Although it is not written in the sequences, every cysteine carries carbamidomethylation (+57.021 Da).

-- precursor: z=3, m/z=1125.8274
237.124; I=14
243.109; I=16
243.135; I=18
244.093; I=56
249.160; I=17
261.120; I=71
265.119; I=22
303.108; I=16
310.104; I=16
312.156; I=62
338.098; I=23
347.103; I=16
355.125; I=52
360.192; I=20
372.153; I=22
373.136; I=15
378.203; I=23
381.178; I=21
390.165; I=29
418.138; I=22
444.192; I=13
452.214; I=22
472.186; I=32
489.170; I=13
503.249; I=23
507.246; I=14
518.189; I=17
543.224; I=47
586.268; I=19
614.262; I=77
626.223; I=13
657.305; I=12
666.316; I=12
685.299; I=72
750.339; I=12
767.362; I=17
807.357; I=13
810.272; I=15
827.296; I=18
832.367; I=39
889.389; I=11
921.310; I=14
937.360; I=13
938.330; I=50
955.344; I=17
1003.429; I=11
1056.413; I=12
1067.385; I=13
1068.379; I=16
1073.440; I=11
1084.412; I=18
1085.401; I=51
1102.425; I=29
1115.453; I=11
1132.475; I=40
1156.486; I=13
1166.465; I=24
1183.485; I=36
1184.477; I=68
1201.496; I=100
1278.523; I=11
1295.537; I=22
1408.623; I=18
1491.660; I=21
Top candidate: QSSCYSNQFVPVDCAAAFGNEYITYIENQ
Chance of being right: 90%
PTMs: only the fixed ones
Calculated monoisotopic mass: 3374.4496 Da
Precursor error: +3.2 ppm
Share of listed intensity explained: 64%
Backbone bonds with an ion: 10 of 28
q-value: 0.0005
Ion assignments: [(261.120, "y2 +NQ"), (390.165, "y3 +E"), (503.249, "y4 +I"), (666.316, "y5 +Y"), (767.362, "y6 +T"), (626.223, "b5"), (827.296, "b7 +SN"), (955.344, "b8 +Q"), (1102.425, "b9 +F"), (1201.496, "b10 +V"), (243.109, "y2-H2O"), (244.093, "y2-NH3"), (372.153, "y3-H2O"), (373.136, "y3-NH3"), (750.339, "y6-NH3"), (810.272, "b7-NH3"), (937.360, "b8-H2O"), (938.330, "b8-NH3"), (1084.412, "b9-H2O"), (1085.401, "b9-NH3"), (1183.485, "b10-H2O"), (1184.477, "b10-NH3"), (237.124, "internal TY-CO"), (243.135, "internal IE"), (265.119, "internal TY"), (312.156, "internal PVD"), (347.103, "internal DCA"), (360.192, "internal YIT-H2O"), (378.203, "internal YIT"), (418.138, "internal DCAA"), (472.186, "internal PVDC"), (507.246, "internal EYIT"), (543.224, "internal PVDCA"), (614.262, "internal PVDCAA")]

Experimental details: The protease here was trypsin. How were the ions fragmented? By HCD.